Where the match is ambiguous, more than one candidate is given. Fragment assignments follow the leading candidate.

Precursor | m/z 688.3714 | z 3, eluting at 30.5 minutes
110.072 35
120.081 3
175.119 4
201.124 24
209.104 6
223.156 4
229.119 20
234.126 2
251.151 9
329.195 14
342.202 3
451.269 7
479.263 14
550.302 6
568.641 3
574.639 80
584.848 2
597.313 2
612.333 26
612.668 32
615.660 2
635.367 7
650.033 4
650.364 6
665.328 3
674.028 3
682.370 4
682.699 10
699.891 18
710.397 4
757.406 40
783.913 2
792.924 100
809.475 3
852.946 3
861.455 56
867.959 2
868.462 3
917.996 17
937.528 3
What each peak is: no assignments
Peptide: none found

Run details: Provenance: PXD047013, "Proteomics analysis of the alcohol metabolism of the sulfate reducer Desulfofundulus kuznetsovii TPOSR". The analysed material came from Desulfofundulus sp. TPOSR. Conditions of this sample: strain: TPOSR (DSM 110707); genome: GCF_011393055.1; material: cells; treatment: lactate (20 mM) as electron donor; time: mid-exponential phase. The peptides result from digestion with trypsin. The fragmentation method was HCD, and the measurements were made on Orbitrap Exploris 480.